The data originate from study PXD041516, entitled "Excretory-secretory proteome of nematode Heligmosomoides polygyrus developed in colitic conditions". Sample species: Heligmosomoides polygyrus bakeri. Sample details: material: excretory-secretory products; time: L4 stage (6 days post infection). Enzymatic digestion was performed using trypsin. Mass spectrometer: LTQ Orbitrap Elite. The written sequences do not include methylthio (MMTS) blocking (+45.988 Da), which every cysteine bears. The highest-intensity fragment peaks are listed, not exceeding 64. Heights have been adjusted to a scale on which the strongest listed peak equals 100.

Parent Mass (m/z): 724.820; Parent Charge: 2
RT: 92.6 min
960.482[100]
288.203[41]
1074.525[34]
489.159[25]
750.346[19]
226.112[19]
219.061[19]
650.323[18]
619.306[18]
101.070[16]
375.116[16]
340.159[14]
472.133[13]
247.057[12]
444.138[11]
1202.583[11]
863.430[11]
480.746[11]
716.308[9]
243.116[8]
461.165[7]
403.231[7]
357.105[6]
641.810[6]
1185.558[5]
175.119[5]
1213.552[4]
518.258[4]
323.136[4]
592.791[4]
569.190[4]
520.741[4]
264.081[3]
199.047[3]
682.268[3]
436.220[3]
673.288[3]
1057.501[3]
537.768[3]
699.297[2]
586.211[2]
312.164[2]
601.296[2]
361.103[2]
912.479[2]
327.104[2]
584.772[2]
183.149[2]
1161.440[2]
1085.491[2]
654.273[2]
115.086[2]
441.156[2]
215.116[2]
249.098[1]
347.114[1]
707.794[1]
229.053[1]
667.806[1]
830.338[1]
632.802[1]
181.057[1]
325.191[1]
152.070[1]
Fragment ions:
mz,ion
960.482,y8
288.203,y2
1074.525,y9
489.159,b4
750.346,y6
219.061,a2
650.323,y11^2
619.306,y5
101.070,immonium Q
375.116,b3
340.159,int. PQN
472.133,b4-NH3
247.057,b2
1202.583,y10
863.430,y7
480.746,y8^2
716.308,prec-NH3^2
461.165,a4
403.231,y3
357.105,b3-H2O
641.810,y11-NH3^2
1185.558,y10-NH3
175.119,y1
518.258,y4
592.791,y10-H2O^2
569.190,b5-NH3
682.268,b6-NH3
673.288,int. PLMTDD
1057.501,y9-NH3
537.768,y9^2
699.297,b6
586.211,b5
601.296,y5-H2O
1161.440,b10
830.338,b7
Proposed sequence: CPQNPLMTDDLR
Confidence: 0.65
Other candidates: CPQNPLMTDDIR (0.30)
The sequence fits with Ile and with Leu.
Observed mass: 1447.625 Da